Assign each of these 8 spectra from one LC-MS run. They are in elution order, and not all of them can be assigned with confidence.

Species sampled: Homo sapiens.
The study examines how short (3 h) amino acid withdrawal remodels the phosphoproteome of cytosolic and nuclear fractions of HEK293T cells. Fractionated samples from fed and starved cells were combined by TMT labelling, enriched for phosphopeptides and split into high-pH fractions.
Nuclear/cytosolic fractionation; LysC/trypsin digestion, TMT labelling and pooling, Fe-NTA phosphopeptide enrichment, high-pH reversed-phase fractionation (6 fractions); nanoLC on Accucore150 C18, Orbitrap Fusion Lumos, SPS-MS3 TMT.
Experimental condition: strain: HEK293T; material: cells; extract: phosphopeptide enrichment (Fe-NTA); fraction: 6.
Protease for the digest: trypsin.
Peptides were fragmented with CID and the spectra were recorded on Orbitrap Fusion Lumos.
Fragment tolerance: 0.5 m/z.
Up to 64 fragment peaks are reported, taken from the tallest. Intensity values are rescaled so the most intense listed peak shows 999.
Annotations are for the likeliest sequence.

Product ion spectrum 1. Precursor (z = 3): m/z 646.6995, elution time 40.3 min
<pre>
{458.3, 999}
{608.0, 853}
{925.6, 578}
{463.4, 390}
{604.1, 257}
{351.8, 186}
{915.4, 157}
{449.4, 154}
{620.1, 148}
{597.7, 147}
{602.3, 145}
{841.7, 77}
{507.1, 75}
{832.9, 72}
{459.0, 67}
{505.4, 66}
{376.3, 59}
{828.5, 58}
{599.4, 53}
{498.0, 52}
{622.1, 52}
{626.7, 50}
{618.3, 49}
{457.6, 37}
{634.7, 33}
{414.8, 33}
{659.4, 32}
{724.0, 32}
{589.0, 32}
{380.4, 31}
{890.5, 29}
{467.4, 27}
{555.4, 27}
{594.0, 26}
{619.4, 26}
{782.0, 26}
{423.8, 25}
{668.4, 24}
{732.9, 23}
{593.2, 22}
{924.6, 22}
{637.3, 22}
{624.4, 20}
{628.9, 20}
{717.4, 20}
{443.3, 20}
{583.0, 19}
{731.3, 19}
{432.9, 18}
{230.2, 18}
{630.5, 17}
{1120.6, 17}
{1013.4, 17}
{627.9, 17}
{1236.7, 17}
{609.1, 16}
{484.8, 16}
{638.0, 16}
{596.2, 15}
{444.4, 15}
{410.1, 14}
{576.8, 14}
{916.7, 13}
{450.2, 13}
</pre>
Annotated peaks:
| m/z | ion |
|---|---|
| 351.8 | b2++ |
| 376.3 | y1 |
| 380.4 | b3++ |
| 414.8 | y5++ |
| 423.8 | b4++ |
| 458.3 | b5-H3PO4++ |
| 463.4 | y6++ |
| 498.0 | y7-H3PO4++ |
| 505.4 | y2 |
| 507.1 | b6-H3PO4++ |
| 555.4 | b7-H3PO4++ |
| 604.1 | b7++ |
| 668.4 | b9-H3PO4++ |
| 717.4 | b9++ |
| 732.9 | b10-H3PO4++ |
| 782.0 | b10++ |
| 915.4 | b5-H3PO4 |
| 925.6 | y6 |
| 1236.7 | y9 |
Match: (+229.16)-K(+229.16)DGSS(+79.97)PPLLEK(+229.16)
Assignment confidence: confident

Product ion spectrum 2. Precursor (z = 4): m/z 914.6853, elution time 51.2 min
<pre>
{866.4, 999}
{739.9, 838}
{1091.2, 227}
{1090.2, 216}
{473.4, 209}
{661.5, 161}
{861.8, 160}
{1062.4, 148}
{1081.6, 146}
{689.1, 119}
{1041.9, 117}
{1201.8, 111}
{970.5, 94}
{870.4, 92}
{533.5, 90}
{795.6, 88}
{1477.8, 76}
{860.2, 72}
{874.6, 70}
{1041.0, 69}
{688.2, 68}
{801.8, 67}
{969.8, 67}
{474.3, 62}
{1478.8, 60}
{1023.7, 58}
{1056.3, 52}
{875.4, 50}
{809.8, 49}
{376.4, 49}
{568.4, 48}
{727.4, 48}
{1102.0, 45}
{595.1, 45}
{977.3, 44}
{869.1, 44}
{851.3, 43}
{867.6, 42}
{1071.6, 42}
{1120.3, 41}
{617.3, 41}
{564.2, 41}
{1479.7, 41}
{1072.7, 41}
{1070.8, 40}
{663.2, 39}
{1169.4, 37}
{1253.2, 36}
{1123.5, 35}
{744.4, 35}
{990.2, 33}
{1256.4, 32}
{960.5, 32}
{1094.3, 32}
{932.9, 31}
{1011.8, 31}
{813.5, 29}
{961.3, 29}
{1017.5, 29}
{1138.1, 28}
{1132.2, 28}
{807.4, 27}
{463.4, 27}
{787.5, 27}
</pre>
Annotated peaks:
| m/z | ion |
|---|---|
| 376.4 | y1 |
| 473.4 | y2 |
| 474.3 | y2 13C |
| 795.6 | y6-H2O |
| 813.5 | y6 |
| 874.6 | b6 |
| 875.4 | b6 13C |
| 969.8 | y18++ |
| 1041.0 | y21-H3PO4++ |
| 1041.9 | y20++ |
| 1090.2 | y21++ |
| 1123.5 | y10-H3PO4 |
| 1477.8 | b12 |
| 1478.8 | b12 13C |
Match: (+229.16)-TNLTSQSSTTNLPGSPGS(+79.97)PGSPGSPGS(+79.97)PGSVPK(+229.16)
Assignment confidence: unlikely
Alternative assignments: (+229.16)-TNLTSQSSTTNLPGSPGSPGS(+79.97)PGSPGS(+79.97)PGSVPK(+229.16) [unlikely]; (+229.16)-TNLTSQSSTTNLPGS(+79.97)PGSPGSPGSPGS(+79.97)PGSVPK(+229.16) [unlikely]; (+229.16)-TNLTSQSSTTNLPGSPGS(+79.97)PGSPGS(+79.97)PGSPGSVPK(+229.16) [unlikely]
These differ only in where the modification sits.

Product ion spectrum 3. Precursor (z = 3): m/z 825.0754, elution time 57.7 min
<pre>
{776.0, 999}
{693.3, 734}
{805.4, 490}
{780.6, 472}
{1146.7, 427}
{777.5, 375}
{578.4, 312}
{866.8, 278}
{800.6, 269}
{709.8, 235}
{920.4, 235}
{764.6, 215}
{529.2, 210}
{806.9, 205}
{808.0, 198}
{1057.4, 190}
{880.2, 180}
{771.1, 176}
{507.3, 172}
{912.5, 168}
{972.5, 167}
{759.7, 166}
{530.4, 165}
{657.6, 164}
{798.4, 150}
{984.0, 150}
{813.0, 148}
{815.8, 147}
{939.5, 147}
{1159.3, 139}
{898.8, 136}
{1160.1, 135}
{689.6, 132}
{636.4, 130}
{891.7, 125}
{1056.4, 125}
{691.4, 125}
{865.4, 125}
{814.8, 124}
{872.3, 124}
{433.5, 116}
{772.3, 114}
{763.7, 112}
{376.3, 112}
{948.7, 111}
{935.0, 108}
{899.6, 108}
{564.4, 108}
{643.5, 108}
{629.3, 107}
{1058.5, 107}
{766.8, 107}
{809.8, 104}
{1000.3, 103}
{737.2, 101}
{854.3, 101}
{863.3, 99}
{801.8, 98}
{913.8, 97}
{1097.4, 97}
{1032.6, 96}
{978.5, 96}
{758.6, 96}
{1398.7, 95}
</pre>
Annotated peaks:
| m/z | ion |
|---|---|
| 376.3 | y1 |
| 507.3 | y2 |
| 529.2 | y7++ |
| 578.4 | y3 |
| 629.3 | y9++ |
| 691.4 | y4 |
| 777.5 | b11++ |
| 805.4 | y5 |
| 866.8 | y13++ |
| 920.4 | y6 |
| 935.0 | b15-H3PO4++ |
| 939.5 | b14-H2O++ |
| 948.7 | b14++ |
| 984.0 | b15++ |
| 1000.3 | b16-H3PO4++ |
| 1057.4 | y7 |
| 1058.5 | y7 13C |
Match: (+229.16)-TS(+79.97)QDYQALTVHDNLAMK(+229.16)
Assignment confidence: likely
Alternative assignments: (+229.16)-T(+79.97)SQDYQALTVHDNLAMK(+229.16) [unlikely]
These differ only in where the modification sits.

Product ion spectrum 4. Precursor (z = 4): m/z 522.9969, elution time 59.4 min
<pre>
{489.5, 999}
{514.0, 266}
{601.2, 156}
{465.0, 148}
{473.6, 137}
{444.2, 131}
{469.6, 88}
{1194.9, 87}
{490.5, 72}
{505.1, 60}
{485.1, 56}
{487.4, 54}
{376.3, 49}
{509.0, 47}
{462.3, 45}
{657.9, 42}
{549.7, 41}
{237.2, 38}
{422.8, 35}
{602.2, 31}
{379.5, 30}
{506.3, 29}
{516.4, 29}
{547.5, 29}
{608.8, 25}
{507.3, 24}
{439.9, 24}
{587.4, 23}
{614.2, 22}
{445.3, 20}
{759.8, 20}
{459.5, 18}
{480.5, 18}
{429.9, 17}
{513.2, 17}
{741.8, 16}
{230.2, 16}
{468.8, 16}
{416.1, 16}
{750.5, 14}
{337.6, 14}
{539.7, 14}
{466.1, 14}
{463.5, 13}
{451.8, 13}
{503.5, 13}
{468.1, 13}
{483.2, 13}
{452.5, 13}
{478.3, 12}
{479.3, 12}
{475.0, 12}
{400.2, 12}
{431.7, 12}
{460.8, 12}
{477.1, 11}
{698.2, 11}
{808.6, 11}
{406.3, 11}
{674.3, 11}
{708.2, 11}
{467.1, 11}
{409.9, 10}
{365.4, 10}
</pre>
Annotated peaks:
| m/z | ion |
|---|---|
| 237.2 | y2++ |
| 376.3 | y1 |
| 422.8 | b6-H2O++ |
| 473.6 | y2 |
| 487.4 | b7-H2O++ |
| 549.7 | y6++ |
| 587.4 | b3 |
| 608.8 | y8-H3PO4++ |
| 614.2 | y7++ |
| 657.9 | y8++ |
Match: (+229.16)-LMLSTSEYS(+79.97)QS(+79.97)PK(+229.16)
Assignment confidence: possible
Alternative assignments: (+229.16)-LMLSTS(+79.97)EYSQS(+79.97)PK(+229.16) [unlikely]; (+229.16)-LMLSTSEY(+79.97)SQS(+79.97)PK(+229.16) [unlikely]
These differ only in where the modification sits.

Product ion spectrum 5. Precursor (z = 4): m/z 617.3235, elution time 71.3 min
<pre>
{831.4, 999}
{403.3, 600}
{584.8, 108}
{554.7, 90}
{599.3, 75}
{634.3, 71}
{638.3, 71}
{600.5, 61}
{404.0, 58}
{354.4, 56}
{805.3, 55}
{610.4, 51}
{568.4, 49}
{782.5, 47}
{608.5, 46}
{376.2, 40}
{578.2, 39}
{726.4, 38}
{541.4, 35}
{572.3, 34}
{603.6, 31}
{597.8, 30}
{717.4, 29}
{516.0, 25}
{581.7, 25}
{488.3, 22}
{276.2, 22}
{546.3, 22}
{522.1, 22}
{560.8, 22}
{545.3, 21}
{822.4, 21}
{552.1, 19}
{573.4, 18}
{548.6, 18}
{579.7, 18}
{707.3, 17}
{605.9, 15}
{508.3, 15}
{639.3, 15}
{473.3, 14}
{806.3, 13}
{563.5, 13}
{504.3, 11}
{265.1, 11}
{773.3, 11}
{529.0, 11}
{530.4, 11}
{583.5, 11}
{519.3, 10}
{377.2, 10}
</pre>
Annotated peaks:
| m/z | ion |
|---|---|
| 403.3 | y7++ |
| 541.4 | y5 |
| 545.3 | b3 |
| 554.7 | b12-H3PO4+++ or b11+++ |
| 610.4 | y6-H3PO4 |
| 782.5 | b11-H3PO4++ |
| 805.3 | y7 |
| 806.3 | y7 13C |
| 831.4 | b11++ |
Match: (+229.16)-DLSTS(+79.97)PK(+229.16)PSPIPS(+79.97)PVLGR
Assignment confidence: likely
Alternative assignments: (+229.16)-DLST(+79.97)SPK(+229.16)PSPIPS(+79.97)PVLGR [unlikely]; (+229.16)-DLSTSPK(+229.16)PS(+79.97)PIPS(+79.97)PVLGR [unlikely]
These differ only in where the modification sits.

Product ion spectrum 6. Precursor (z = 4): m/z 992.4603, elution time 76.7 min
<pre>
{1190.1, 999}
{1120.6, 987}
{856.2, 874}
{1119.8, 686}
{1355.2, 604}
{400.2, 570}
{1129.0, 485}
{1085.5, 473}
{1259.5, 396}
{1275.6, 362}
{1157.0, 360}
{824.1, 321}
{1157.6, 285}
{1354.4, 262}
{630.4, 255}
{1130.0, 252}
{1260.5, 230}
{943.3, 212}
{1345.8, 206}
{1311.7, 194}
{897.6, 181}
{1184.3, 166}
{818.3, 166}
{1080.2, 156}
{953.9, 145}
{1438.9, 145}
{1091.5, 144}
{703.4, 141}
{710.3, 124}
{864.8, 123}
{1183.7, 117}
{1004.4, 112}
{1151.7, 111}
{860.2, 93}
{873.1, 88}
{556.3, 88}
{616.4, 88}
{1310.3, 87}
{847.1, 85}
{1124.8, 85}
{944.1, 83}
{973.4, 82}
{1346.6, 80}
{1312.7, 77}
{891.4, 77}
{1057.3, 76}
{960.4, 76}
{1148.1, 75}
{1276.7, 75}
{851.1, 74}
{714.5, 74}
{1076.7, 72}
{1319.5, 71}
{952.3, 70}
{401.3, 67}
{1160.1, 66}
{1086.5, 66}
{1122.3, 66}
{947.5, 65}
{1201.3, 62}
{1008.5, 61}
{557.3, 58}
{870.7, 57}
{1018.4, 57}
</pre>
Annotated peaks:
| m/z | ion |
|---|---|
| 400.2 | y3 |
| 401.3 | y3 13C |
| 556.3 | y5 |
| 616.4 | b4 |
| 630.4 | y11++ |
| 703.4 | y6 |
| 710.3 | b12++ |
| 818.3 | y7 |
| 824.1 | b15-H3PO4++ |
| 856.2 | y16++ |
| 873.1 | b15++ |
| 1004.4 | y8 |
| 1057.3 | b8 |
| 1076.7 | b19-H2O++ |
| 1080.2 | b20-H3PO4++ |
| 1085.5 | b19++ |
| 1091.5 | y9 |
| 1129.0 | b20++ |
| 1259.5 | y11 |
| 1260.5 | y11 13C |
| 1275.6 | b23++ |
| 1310.3 | y25++ or b24-H2O++ |
| 1345.8 | b25-H2O++ |
| 1354.4 | b26-H3PO4++ or b25++ |
| 1438.9 | b27++ |
Match: (+229.16)-SGEIPSEQHPGASAS(+79.97)PPC(+57.02)ASPPVSAPASWDFGVPQR
Assignment confidence: likely
Alternative assignments: (+229.16)-SGEIPSEQHPGAS(+79.97)ASPPC(+57.02)ASPPVSAPASWDFGVPQR [unlikely]
These differ only in where the modification sits.

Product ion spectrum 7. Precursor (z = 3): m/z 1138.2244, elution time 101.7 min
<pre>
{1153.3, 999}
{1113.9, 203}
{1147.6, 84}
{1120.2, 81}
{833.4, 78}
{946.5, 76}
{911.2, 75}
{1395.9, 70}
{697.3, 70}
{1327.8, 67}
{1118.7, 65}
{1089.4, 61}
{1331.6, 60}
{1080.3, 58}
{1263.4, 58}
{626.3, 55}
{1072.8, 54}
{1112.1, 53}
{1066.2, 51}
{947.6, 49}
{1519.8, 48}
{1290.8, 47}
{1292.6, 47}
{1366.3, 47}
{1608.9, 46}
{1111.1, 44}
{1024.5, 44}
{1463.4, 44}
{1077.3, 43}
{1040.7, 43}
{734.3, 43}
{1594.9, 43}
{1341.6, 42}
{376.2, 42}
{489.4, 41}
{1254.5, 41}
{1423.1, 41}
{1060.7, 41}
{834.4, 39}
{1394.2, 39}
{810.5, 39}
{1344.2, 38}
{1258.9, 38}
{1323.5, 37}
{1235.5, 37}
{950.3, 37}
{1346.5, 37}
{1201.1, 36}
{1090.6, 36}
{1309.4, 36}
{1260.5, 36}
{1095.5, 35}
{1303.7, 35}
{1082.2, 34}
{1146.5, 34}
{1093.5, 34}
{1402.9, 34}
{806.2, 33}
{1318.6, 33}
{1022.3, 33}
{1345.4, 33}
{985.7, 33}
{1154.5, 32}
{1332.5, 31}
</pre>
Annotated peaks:
| m/z | ion |
|---|---|
| 376.2 | y1 |
| 489.4 | y2 |
| 626.3 | y3 |
| 697.3 | y4 |
| 734.3 | b5 |
| 810.5 | y5 |
| 833.4 | b6 |
| 834.4 | b6 13C |
| 946.5 | b7 |
| 947.6 | b7 13C |
| 1024.5 | y7 |
| 1080.3 | b17++ |
| 1093.5 | y18++ |
Match: (+229.16)-SQASMVINS(+79.97)DTDDEEEVSAALTLAHLK(+229.16)
Assignment confidence: likely
Alternative assignments: (+229.16)-SQASMVINSDT(+79.97)DDEEEVSAALTLAHLK(+229.16) [unlikely]; (+229.16)-SQASMVINSDTDDEEEVS(+79.97)AALTLAHLK(+229.16) [unlikely]
These differ only in where the modification sits.

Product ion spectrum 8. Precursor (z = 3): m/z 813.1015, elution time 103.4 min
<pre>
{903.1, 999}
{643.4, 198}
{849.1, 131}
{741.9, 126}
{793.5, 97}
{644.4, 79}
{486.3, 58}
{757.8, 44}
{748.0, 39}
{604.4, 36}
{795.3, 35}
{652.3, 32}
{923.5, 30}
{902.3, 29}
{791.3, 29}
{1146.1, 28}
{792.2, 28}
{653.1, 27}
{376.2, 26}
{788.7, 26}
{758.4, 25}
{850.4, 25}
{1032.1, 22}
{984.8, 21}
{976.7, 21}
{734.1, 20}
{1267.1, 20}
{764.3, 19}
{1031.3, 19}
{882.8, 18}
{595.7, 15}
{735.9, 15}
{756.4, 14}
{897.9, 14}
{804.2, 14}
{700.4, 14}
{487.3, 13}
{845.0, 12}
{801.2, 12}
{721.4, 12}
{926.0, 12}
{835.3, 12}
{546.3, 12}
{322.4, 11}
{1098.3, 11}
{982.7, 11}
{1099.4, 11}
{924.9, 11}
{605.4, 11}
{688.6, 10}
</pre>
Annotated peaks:
| m/z | ion |
|---|---|
| 376.2 | y1 |
| 486.3 | b2 |
| 487.3 | b2 13C |
| 643.4 | y4 |
| 644.4 | y4 13C |
| 757.8 | b12++ |
| 793.5 | b5 |
| 849.1 | b14-H3PO4++ |
| 850.4 | b6 |
| 923.5 | y6 |
| 976.7 | y16++ |
Match: (+229.16)-QQPPLGPSSS(+79.97)LLS(+79.97)LPGLK(+229.16)
Assignment confidence: unlikely
Alternative assignments: (+229.16)-QQPPLGPSS(+79.97)SLLS(+79.97)LPGLK(+229.16) [unlikely]; (+229.16)-QQPPLGPS(+79.97)SSLLS(+79.97)LPGLK(+229.16) [unlikely]
These differ only in where the modification sits.